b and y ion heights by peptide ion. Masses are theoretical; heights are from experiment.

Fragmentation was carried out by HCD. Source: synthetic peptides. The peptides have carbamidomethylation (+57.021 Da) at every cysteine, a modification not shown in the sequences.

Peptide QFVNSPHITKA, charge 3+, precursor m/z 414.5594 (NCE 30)
218.150 42 y2
276.134 10 b2
285.174 66 y5 2+
319.198 48 y3
333.700 96 y6 2+
377.216 58 y7 2+
432.282 44 y4
434.238 100 y8 2+
483.772 42 y9 2+
512.764 6 b9 2+
569.341 44 y5
576.812 28 b10 2+
666.393 92 y6
753.425 36 y7
867.468 32 y8

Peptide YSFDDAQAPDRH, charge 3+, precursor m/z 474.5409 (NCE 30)
156.077 10 y1
156.593 2 y2 2+
251.103 17 b2
262.632 17 y4 2+
298.151 5 y5 2+
312.178 15 y2
362.180 3 y6 2+
397.699 5 y7 2+
427.205 5 y3
455.212 7 y8 2+
512.726 13 y9 2+
524.258 100 y4
586.260 24 y10 2+
595.295 55 y5
628.225 9 b5
629.776 21 y11 2+
699.262 4 b6
723.353 18 y6
794.390 11 y7
909.417 7 y8
1024.444 11 y9

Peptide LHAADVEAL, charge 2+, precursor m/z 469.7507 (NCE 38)
132.102 100 y1
203.139 42 y2
251.150 85 b2
322.187 54 b3
393.224 16 b4
508.251 70 b5
607.320 51 b6
736.362 27 b7
807.400 3 b8